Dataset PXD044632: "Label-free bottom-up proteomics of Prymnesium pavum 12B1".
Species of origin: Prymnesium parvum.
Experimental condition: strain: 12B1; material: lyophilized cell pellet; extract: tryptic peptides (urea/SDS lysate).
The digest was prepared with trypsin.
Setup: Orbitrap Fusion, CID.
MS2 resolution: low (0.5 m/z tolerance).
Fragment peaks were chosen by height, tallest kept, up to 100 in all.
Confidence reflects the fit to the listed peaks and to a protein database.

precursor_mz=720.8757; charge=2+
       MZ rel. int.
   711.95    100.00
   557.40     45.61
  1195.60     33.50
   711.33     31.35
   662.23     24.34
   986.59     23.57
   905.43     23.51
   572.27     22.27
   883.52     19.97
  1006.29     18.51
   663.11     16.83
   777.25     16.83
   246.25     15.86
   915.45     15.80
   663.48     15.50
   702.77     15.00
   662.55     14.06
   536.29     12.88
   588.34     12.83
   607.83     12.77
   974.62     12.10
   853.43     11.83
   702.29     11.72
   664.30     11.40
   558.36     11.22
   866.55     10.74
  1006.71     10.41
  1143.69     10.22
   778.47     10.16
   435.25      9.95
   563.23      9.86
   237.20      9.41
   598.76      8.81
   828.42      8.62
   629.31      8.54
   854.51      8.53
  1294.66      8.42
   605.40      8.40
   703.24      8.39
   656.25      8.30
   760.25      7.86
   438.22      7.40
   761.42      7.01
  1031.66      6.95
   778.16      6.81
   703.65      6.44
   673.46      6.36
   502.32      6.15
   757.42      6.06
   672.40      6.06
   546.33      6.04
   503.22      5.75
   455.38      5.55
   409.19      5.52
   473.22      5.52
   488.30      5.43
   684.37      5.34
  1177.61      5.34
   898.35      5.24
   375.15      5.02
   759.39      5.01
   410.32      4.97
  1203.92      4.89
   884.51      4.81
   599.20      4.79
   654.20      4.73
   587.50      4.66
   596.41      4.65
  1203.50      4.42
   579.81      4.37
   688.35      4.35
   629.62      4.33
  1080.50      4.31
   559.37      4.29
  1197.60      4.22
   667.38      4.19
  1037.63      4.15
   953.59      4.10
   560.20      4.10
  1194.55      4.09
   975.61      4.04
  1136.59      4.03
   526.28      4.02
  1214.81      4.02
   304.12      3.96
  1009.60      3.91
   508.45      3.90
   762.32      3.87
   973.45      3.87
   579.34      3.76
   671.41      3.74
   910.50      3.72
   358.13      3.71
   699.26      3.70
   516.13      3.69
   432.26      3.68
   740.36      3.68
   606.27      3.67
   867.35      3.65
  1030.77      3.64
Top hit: LLAHTGMEGVADVK
Confidence: 99%
Precursor mass error: -5.1 ppm
Matched intensity: 32%
Bond coverage: 10 of 13
From protein: ABC transporter domain-containing protein (AB1Y20_013293, A0AB34IN09)
Organism: Prymnesium parvum
Neutral mass: 1439.737 Da
Ions assigned: y2 (246.25); y4 (432.26); b4 (435.25); b5 (536.29); y11²⁺ (572.27); y6 (588.34); y12-H2O²⁺ or b12²⁺ (598.76); y12²⁺ (607.83); parent-H2O²⁺ (711.95); b8 (853.43); y9 (905.43); b9 (910.50); b10 (1009.60); b11 (1080.50); y11 (1143.69); b12-H2O (1177.61); b12 (1195.60); y12-NH3 (1197.60); b13 (1294.66)